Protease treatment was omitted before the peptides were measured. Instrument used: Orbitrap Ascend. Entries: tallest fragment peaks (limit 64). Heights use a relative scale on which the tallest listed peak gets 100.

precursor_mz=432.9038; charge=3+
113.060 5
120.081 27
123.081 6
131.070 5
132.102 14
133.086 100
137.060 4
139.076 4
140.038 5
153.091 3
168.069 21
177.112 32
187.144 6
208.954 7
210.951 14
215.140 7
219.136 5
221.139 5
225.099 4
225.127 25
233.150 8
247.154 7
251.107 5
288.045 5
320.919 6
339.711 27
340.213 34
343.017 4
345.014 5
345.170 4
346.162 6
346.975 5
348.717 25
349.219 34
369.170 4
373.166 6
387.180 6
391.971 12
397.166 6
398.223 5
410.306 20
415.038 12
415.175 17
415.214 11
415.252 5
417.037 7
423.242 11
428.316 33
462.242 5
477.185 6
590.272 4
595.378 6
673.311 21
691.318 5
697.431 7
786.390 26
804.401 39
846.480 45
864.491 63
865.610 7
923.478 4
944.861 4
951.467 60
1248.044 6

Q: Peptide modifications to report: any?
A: No, there is none to report.

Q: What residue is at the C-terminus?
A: L/I, that is, leucine or isoleucine.

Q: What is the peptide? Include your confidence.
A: SHDHLTLFLTL
Conf.: 0.99

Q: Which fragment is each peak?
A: 951.467 is b8; 804.401 is b7; 120.081 is immonium F; 786.390 is b7-18; 673.311 is b6-18; 132.102 is y1; 233.150 is y2; 215.140 is y2-18; 346.162 is b6(2+); 477.185 is b4; 691.318 is b6; 225.099 is b2; 590.272 is b5; 923.478 is a8

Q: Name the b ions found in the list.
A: b2, b4, b5, b6, b7 and b8.